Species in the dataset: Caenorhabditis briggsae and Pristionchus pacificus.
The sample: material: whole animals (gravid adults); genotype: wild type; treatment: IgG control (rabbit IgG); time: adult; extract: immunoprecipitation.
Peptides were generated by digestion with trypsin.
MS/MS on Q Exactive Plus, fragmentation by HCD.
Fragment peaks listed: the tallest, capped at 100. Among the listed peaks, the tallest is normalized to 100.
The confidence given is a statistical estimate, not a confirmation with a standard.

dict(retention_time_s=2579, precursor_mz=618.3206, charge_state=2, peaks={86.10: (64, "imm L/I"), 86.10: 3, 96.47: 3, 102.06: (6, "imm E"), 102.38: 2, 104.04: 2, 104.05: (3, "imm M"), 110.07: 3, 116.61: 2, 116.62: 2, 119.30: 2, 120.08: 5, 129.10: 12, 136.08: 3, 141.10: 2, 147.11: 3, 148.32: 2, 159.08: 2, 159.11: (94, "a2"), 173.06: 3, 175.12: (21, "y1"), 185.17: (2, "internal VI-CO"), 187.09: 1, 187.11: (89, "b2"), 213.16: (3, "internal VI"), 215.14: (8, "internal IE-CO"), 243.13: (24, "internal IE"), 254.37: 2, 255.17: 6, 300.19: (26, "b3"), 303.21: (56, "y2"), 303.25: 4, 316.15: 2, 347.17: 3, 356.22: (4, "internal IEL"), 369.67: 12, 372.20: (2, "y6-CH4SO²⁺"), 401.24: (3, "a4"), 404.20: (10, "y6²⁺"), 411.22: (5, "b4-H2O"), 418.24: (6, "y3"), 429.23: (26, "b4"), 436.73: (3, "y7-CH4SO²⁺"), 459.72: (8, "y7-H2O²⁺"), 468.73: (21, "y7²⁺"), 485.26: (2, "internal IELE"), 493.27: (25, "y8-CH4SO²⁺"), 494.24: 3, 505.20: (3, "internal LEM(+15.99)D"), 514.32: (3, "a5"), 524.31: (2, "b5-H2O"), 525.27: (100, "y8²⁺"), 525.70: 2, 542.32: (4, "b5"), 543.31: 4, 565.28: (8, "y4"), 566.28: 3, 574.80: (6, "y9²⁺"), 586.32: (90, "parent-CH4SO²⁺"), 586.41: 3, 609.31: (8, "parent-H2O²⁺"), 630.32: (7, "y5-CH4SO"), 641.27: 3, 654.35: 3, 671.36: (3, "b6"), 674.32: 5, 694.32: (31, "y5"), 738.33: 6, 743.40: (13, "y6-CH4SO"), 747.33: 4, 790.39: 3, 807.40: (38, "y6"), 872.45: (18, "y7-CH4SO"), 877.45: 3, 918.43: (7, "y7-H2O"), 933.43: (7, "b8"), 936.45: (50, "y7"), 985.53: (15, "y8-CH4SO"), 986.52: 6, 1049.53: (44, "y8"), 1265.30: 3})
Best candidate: SVIELEM(+15.99)DKR
Posterior probability: 99%
Modifications: oxidation on M7
Elemental formula: C51H90N14O19S
Calculated monoisotopic mass: 1234.6227 Da
Precursor mass error: +3.2 ppm
Order not shown by the fragments: none